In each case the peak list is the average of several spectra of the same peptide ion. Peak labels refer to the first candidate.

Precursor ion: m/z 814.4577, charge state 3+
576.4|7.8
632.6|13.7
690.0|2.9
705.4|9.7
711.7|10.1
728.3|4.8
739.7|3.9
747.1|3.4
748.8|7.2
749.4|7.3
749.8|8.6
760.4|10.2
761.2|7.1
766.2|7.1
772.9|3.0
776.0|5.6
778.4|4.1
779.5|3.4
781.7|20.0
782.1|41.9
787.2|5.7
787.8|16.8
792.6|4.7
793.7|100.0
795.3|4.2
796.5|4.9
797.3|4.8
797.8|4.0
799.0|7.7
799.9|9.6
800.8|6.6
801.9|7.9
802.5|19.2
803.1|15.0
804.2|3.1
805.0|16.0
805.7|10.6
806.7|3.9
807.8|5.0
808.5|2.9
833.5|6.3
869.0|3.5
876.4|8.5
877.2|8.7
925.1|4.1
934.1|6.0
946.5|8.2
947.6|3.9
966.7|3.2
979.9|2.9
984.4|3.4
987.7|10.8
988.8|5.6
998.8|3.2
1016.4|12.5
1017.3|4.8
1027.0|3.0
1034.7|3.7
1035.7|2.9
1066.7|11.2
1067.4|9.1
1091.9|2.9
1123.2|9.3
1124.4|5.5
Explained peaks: y21 3+ = 781.7, b15 2+ = 805.0, y18 2+ = 1016.4, y19 2+ = 1066.7, y17 2+ = 987.7, y19 3+ = 711.7, y6 = 705.4, y20 2+ = 1123.2, y8 = 946.5, y5 = 576.4, y7 = 833.5, b8 = 792.6, y8 iso1 = 947.6
Peptide matches:
  VPLTGPVKEKIM[Oxidation]SVIKEWGTGR (confidence 99%)
Elemental formula: C110H185N29O31S | Bonds covered: 10 of 21 | Source protein: Sarcoplasmic/endoplasmic reticulum calcium ATPase 1 (Atp2a1, Q64578) | Location: 535-556 | Protein's organism: Rattus norvegicus | Stretches of unproven order: P6-K8, E9-V14, W18-R22

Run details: In terms of species, the sample is from Rattus norvegicus. For these spectra the fragmentation method was CID. The fragment scans are low resolution (about ±0.5 m/z).